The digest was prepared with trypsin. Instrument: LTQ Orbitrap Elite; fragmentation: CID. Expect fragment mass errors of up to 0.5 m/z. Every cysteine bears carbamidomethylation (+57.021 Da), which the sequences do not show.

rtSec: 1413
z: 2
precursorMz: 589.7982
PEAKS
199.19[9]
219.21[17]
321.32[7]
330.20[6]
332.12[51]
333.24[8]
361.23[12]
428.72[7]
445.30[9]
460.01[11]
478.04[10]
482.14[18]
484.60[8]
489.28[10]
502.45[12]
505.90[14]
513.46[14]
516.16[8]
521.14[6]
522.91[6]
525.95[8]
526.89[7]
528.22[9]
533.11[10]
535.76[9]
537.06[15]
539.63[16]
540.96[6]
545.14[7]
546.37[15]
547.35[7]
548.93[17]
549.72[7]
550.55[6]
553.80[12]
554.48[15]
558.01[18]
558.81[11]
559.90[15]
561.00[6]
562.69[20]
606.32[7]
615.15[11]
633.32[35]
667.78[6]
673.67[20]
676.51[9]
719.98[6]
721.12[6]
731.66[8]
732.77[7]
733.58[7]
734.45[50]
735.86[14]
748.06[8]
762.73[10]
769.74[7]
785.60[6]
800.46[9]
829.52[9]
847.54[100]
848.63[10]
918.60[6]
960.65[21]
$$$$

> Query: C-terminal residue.
That is arginine (R).

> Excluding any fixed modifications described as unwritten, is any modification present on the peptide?
Yes. Modification entry: oxidation on M1.

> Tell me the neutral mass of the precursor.
1177.582 Da, i.e. (m/z − 1.00728) × 2.

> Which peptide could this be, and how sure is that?
M(ox)AILTSGQGER
Confidence: 99%

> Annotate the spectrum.
b(2)	219.21
b(3)	332.12
y(3)	361.23
b(4)	445.30
y(4)	489.28
y(5) or b(5)	546.37
y(6)	633.32
y(7)	734.45
b(8)-H2O	800.46
y(8)-H2O	829.52
y(8)	847.54
y(8) isotope	848.63
y(9)	960.65